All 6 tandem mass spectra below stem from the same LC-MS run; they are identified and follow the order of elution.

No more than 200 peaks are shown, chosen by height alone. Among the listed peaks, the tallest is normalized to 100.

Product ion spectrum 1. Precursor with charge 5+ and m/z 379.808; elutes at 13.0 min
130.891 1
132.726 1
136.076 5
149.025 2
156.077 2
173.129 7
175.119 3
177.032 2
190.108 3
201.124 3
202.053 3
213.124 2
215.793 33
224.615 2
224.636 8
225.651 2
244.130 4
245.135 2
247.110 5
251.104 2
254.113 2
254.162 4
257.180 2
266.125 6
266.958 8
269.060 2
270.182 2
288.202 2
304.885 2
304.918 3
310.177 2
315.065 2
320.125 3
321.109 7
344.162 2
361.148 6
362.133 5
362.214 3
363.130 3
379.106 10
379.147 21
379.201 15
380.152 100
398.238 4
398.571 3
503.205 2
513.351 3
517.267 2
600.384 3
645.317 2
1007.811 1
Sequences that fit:
1. SLKGSDDIRAHDSPKIR, 90%
Precursor neutral mass: 1894.004 Da
Labelled peaks: a2 (173.129), y1 (175.119), b2 (201.124), y4^2 (257.180), y2 (288.202), y10^3 (398.238), y10^3+i (398.571), y4 (513.351), y5 (600.384)

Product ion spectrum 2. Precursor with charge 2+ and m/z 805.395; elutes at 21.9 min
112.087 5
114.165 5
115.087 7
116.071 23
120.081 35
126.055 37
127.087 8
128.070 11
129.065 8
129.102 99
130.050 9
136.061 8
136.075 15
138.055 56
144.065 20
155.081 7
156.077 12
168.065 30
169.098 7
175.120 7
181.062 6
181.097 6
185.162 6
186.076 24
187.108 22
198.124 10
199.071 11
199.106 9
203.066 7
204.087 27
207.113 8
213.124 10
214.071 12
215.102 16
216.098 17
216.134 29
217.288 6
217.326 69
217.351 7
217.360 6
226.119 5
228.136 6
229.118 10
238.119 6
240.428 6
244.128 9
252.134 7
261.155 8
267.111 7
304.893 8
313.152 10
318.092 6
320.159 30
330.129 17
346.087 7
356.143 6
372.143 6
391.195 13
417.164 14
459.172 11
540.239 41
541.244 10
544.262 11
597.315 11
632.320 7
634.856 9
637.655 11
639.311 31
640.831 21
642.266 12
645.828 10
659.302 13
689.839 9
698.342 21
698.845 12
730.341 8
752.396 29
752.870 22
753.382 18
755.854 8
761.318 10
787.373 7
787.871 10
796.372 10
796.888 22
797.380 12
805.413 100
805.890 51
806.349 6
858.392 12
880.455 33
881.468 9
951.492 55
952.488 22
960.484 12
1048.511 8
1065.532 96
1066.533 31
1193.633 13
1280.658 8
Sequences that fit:
1. VDDSKNAQIVRYDS, 99%
Precursor neutral mass: 1608.775 Da
Labelled peaks: imm(R-NH3) (112.087), imm(Y) (136.075), a2 (187.108), y2-H2O (203.066), b2 (215.102), internal-DDS (318.092), b3 (330.129), b4 (417.164), y4 (540.239), y4+i (541.244), y10^2 (597.315), y11-NH3^2 (632.320), y5 (639.311), y11^2 (640.831), b6-NH3 (642.266), b6 (659.302), y12-NH3^2 (689.839), y12^2 (698.342), y12^2+i (698.845), b7 (730.341), y6 (752.396), b13^2 (752.870), y13^2 (755.854), parent-NH3^2 (796.888), b8 (858.392), y7 (880.455), y8 (951.492), y8+i (952.488), y9-NH3 (1048.511), y9 (1065.532), y9+i (1066.533), y10 (1193.633), y11 (1280.658)

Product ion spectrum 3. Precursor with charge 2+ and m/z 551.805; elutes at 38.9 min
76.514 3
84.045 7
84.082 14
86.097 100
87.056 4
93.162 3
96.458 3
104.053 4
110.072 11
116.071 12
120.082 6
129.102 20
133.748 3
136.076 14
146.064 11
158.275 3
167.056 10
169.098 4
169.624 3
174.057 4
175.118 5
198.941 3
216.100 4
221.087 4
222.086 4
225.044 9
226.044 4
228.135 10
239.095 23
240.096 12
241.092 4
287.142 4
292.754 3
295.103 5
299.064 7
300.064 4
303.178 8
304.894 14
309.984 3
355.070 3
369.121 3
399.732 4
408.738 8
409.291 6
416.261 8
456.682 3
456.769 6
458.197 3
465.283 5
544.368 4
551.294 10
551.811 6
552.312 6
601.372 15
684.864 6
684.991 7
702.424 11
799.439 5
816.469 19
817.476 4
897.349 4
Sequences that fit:
1. (+42.01)-MINTGKLAGR, 99%
Precursor neutral mass: 1101.595 Da
Labelled peaks: imm(K-NH3) (84.082), imm(L/I) (86.097), imm(N) (87.056), imm(M) (104.053), a1 (146.064), b1 (174.057), y1 (175.118), internal-IN (228.135), b2 (287.142), y3 (303.178), y8-H2O^2 (399.732), y8^2 (408.738), y4 (416.261), y9-NH3^2 (456.769), y9^2 (465.283), y6 (601.372), y7 (702.424), y8-NH3 (799.439), y8 (816.469), y8+i (817.476)

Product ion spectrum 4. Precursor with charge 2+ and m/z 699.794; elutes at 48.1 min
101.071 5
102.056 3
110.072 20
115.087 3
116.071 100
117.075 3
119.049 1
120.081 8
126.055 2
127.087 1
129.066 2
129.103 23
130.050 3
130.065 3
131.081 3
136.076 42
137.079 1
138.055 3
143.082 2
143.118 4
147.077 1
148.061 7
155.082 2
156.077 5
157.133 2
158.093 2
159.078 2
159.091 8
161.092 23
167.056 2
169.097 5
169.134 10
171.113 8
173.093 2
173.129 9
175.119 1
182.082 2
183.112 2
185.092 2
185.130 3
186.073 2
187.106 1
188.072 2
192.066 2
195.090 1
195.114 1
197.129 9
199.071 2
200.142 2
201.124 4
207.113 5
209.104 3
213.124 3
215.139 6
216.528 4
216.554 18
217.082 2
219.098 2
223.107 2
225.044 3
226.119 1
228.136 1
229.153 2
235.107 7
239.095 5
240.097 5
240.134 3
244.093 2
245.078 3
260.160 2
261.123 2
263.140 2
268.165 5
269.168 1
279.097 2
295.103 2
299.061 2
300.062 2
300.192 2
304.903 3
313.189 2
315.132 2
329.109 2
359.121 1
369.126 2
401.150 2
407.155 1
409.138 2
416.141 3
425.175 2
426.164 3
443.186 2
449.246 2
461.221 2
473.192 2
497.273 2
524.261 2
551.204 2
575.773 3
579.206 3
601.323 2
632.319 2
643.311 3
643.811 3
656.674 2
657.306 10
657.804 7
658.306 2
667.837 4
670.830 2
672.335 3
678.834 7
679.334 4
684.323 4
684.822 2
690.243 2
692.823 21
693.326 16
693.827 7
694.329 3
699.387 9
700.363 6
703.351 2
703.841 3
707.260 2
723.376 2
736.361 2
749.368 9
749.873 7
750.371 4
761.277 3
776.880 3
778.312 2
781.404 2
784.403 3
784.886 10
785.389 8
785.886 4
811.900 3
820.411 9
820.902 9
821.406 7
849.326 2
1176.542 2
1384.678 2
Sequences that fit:
1. DENGYQAAGDYVP, 99%
Precursor neutral mass: 1397.573 Da
Labelled peaks: imm(Q) (101.071), imm(E) (102.056), y1 (116.071), y1+i (117.075), imm(Y) (136.076), imm(Y)+i (137.079), y2-H2O (197.129), y2 (215.139), a2 (217.082), internal-AGD (244.093), b2 (245.078), internal-AAGD (315.132), b3 (359.121), internal-AGDY (407.155), b4 (416.141), b5 (579.206), b6-NH3 (690.243), b6 (707.260), b7-NH3 (761.277), b7 (778.312), b8 (849.326)

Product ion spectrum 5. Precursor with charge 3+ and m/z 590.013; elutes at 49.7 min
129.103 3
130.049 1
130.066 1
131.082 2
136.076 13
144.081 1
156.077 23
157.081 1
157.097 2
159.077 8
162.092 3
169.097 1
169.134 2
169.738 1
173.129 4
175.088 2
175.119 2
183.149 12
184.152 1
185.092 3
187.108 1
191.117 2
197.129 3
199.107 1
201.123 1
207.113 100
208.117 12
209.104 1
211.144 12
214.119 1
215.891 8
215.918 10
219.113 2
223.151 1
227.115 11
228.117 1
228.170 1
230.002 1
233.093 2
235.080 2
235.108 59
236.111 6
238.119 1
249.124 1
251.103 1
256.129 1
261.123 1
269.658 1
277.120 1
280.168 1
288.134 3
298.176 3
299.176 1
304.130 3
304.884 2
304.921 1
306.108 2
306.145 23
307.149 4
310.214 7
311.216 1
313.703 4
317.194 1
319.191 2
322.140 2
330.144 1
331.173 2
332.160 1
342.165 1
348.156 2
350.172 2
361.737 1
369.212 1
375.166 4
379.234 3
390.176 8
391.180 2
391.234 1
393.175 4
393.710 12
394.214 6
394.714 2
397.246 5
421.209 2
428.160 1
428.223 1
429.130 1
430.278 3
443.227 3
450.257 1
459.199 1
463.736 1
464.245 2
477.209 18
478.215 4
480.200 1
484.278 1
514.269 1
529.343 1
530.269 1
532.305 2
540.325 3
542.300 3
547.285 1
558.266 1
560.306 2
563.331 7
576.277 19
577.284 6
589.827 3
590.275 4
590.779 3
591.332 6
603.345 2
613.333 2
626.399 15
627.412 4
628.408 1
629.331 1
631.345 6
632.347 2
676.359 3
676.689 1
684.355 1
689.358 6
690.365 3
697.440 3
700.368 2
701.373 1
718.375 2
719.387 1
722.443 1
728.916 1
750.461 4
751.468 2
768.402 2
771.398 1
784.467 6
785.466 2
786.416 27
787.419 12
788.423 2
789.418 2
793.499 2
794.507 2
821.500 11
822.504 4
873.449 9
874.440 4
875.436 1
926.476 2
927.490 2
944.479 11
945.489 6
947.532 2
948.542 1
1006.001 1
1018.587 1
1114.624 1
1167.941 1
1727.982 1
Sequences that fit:
1. VAARAAPLAYSAPVLAAR, 90%
Precursor neutral mass: 1767.017 Da
Labelled peaks: imm(Y) (136.076), y1 (175.119), b4-NH3^2 (191.117), y6^2 (313.703), y3 (317.194), b7^2 (319.191), y4 (430.278), y5 (529.343), b6 (540.325), y6 (626.399), y7 (697.440), b8 (750.461), b8+i (751.468), y8 (784.467), y8+i (785.466), a9 (793.499), a9+i (794.507), b9 (821.500), b9+i (822.504), y9 (947.532), y9+i (948.542), y11-NH3 (1114.624)

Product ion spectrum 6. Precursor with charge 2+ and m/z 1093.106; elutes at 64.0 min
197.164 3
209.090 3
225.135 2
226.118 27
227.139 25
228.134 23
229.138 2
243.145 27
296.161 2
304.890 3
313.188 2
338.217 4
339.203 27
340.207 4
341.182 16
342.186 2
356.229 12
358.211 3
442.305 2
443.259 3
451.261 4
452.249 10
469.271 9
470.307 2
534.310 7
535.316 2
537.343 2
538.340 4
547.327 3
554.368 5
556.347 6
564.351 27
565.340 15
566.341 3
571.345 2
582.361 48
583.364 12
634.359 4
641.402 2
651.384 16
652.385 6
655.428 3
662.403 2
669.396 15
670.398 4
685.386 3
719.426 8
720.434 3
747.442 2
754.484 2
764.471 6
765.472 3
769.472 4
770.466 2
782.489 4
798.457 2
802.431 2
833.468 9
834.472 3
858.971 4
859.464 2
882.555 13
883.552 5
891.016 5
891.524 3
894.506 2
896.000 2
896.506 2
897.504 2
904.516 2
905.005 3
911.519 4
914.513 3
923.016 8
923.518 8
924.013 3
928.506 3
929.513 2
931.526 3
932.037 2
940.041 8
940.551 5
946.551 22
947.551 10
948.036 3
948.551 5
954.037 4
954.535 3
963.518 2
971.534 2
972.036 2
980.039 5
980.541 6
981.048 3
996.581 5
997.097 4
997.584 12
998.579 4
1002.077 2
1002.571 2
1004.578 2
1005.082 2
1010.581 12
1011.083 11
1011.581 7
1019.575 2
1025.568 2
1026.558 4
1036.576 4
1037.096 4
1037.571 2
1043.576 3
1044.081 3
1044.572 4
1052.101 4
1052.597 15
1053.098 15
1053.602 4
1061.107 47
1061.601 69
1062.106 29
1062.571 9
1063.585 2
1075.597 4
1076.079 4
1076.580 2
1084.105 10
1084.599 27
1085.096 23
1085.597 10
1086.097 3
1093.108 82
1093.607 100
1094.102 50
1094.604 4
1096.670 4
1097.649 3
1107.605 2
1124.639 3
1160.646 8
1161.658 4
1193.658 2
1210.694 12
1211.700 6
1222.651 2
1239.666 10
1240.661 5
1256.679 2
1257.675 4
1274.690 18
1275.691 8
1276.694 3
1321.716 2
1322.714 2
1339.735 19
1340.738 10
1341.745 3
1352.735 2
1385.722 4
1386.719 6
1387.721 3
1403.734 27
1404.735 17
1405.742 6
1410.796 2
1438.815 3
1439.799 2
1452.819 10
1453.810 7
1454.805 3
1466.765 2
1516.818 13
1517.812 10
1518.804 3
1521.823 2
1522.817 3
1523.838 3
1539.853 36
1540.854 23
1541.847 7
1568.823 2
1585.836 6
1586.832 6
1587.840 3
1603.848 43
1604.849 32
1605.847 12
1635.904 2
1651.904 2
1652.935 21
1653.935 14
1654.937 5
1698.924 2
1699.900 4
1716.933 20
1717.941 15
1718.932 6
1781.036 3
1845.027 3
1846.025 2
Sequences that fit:
1. (+42.01)-ALNKLSIENVDLNGKRVLM(+15.99), 99%
Precursor neutral mass: 2184.197 Da
Labelled peaks: b2 (227.139), internal-LN (228.134), internal-LN+i (229.138), internal-NK (243.145), a3 (313.188), b3 (341.182), b3+i (342.186), internal-LNK (356.229), internal-KLSI (442.305), internal-NKLS (443.259), b4-NH3 (452.249), y4-CH4SO (470.307), y4 (534.310), y4+i (535.316), a5 (554.368), b5-H2O (564.351), b5-NH3 (565.340), b5-NH3+i (566.341), b5 (582.361), b5+i (583.364), a6 (641.402), b6-H2O (651.384), b6-H2O+i (652.385), y6-CH4SO (655.428), y5 (662.403), b6 (669.396), b6+i (670.398), y6 (719.426), y6+i (720.434), b7-H2O (764.471), b7-H2O+i (765.472), y7-CH4SO (769.472), y14^2 (802.431), y7 (833.468), y7+i (834.472), y15^2 (858.971), y8-CH4SO (882.555), y8-CH4SO+i (883.552), y16-CH4SO^2 (891.016), y16-CH4SO^2+i (891.524), b16-NH3^2 (896.000), b16-NH3^2+i (896.506), b8 (911.519), y16-NH3^2 (914.513), y16^2 (923.016), y16^2+i (923.518), y16^2+2i (924.013), y8 (946.551), y8+i (947.551), y17-CH4SO^2 (948.036), y8+2i (948.551), b17^2 (954.037), b17^2+i (954.535), y17-NH3^2 (971.534), y17-NH3^2+i (972.036), y17^2 (980.039), y17^2+i (980.541), y17^2+2i (981.048), y9-CH4SO (997.584), y9-CH4SO+i (998.579), b18-NH3^2 (1002.077), b18-NH3^2+i (1002.571), y18-CH4SO^2 (1004.578), y18-CH4SO^2+i (1005.082), b18^2 (1010.581), b18^2+i (1011.083), b18^2+2i (1011.581), b9 (1025.568), y18^2 (1036.576), y9-H2O (1043.576), y9-H2O+i (1044.572), parent-CH4SO^2 (1061.107), parent-CH4SO^2+i (1061.601), parent-CH4SO^2+2i (1062.106), parent-H2O^2 (1084.105), parent-NH3^2 (1084.599), parent-NH3^2+i (1085.096), parent-NH3^2+2i (1085.597), parent-NH3^2+3i (1086.097), parent^2 (1093.108), parent^2+i (1093.607), parent^2+2i (1094.102), parent^2+3i (1094.604), b10-NH3 (1107.605), b10 (1124.639), y10 (1160.646), y10+i (1161.658), y11-CH4SO (1210.694), y11-CH4SO+i (1211.700), b11 (1239.666), b11+i (1240.661), y11-H2O (1256.679), y11-NH3 (1257.675), y11 (1274.690), y11+i (1275.691), y11+2i (1276.694), y12-CH4SO (1339.735), y12-CH4SO+i (1340.738), y12-CH4SO+2i (1341.745), b12 (1352.735), y12-H2O (1385.722), y12-NH3 (1386.719), y12-NH3+i (1387.721), y12 (1403.734), y12+i (1404.735), y12+2i (1405.742), y13-CH4SO (1452.819), y13 (1516.818), y13+i (1517.812), y13+2i (1518.804), y14-CH4SO (1539.853), y14-CH4SO+i (1540.854), y14-CH4SO+2i (1541.847), y14-H2O (1585.836), y14-NH3 (1586.832), y14-NH3+i (1587.840), y14 (1603.848), y14+i (1604.849), y14+2i (1605.847), b15 (1651.904), y15-CH4SO (1652.935), y15-CH4SO+i (1653.935), y15-CH4SO+2i (1654.937), y15-H2O (1698.924), y15-NH3 (1699.900), y15 (1716.933), y15+i (1717.941), y15+2i (1718.932), y16-CH4SO (1781.036), y16 (1845.027), y16+i (1846.025)

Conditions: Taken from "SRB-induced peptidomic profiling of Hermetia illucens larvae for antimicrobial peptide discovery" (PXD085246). Sample from Hermetia illucens. Measurement was carried out with no protease digestion. Spectra from Q Exactive HF-X, fragmentation method HCD.